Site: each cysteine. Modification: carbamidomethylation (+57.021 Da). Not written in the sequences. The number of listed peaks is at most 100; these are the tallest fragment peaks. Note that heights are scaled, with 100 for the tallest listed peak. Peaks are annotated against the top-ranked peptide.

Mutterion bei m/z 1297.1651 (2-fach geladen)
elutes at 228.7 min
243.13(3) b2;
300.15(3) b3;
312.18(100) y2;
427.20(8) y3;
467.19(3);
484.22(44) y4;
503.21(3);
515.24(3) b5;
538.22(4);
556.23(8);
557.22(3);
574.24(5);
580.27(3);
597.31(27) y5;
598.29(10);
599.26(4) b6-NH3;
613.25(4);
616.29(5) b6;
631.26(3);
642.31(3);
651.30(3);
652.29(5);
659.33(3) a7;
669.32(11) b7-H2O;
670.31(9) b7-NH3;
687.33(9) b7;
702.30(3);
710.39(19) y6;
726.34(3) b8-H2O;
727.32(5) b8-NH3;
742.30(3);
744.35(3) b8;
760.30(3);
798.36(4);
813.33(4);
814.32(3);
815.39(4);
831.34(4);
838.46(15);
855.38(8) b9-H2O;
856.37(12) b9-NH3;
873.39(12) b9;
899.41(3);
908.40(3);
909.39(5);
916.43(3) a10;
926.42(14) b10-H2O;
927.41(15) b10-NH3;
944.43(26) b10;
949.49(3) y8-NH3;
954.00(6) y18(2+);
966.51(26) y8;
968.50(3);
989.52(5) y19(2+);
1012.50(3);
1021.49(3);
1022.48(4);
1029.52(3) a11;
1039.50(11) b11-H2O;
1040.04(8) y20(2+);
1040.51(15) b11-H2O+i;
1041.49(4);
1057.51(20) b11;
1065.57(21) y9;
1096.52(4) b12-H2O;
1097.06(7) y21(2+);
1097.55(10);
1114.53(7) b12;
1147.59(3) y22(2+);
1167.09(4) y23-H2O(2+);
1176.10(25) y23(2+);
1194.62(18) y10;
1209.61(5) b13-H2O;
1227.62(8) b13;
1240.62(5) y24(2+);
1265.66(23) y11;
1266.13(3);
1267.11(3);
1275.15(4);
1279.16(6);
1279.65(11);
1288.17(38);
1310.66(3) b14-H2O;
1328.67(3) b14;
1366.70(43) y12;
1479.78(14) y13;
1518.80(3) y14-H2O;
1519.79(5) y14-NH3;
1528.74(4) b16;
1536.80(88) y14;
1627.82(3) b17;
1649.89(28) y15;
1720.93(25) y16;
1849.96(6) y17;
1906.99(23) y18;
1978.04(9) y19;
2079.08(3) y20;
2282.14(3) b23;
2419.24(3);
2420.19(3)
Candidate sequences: {"IEGTNTAGEAIGLTAEVQQLLGDHR": "high, 99%"}
Elemental formula: C109H181N33O40; Bond coverage: 22 of 24; Order not shown by the fragments: H24-R25

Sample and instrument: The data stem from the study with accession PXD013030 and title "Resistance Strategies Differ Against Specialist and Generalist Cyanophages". Sample details: organism: Synechococcus; treatment: cyanophage infection. Proteolysis: trypsin. The instrument was Q Exactive, and the fragmentation method was HCD.